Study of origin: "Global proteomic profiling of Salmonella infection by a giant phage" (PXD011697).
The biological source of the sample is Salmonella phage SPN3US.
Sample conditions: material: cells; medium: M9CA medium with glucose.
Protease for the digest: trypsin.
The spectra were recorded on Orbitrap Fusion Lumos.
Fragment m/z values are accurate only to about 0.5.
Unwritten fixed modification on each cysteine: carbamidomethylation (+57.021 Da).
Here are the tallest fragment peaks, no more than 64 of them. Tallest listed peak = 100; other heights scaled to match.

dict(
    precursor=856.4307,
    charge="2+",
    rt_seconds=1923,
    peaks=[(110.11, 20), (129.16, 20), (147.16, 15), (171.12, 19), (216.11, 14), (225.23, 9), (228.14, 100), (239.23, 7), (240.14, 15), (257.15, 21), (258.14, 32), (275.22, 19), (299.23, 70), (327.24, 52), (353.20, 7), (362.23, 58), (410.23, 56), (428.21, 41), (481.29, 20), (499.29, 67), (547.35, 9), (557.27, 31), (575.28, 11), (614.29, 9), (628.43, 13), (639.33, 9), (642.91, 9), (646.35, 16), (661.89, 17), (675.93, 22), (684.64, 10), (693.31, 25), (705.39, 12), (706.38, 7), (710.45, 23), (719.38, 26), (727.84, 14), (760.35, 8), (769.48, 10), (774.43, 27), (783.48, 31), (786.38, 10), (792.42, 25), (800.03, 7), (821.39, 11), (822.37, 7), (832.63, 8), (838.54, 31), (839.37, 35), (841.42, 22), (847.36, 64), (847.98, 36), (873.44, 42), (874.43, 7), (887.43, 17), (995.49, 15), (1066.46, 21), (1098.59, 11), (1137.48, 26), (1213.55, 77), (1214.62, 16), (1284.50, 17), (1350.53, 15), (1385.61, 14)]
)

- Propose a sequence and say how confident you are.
  (+26.02)-SGGVTFAARPQDHSQK
Probability: 90%

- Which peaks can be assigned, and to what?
  147.16,y1+ +K
275.22,y2+ +Q
362.23,y3+ +S
499.29,y4+ +H
614.29,y5+ +D
839.37,y7+ +PQ
995.49,y8+ +R
1066.46,y9+ +A
1137.48,y10+ +A
1284.50,y11+ +F
642.91,y11++
1385.61,y12+ +T
693.31,y12++
800.03,y15++ +GGV
171.12,b2+ +(+26.02)-SG
228.14,b3+ +G
327.24,b4+ +V
428.21,b5+ +T
575.28,b6+ +F
646.35,b7+ +A
873.44,b9+ +AR
1098.59,b11+ +PQ
1213.55,b12+ +D
1350.53,b13+ +H
675.93,b13++
719.38,b14++ +S
783.48,b15++ +Q
129.16,y1-H2O+
257.15,y2-H2O+
258.14,y2-NH3+
481.29,y4-H2O+
821.39,y7-H2O+
410.23,b5-H2O+
557.27,b6-H2O+
628.43,b7-H2O+
547.35,a6+
847.36,parent-H2O++
110.11,imm. H
874.43,b9+ 13C
1214.62,b12+ 13C

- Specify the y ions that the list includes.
  y1, y2, y3, y4, y5, y7, y8, y9, y10, y11, y12 and y15.

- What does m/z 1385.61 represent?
  Ion: y12+. m/z: 1385.61. Corresponds to the last 12 residues (TFAARPQDHSQK), charge 1+.

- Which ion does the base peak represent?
  Ion b3+ is the peak at m/z 228.14: the first 3 residues (SGG), charge 1+.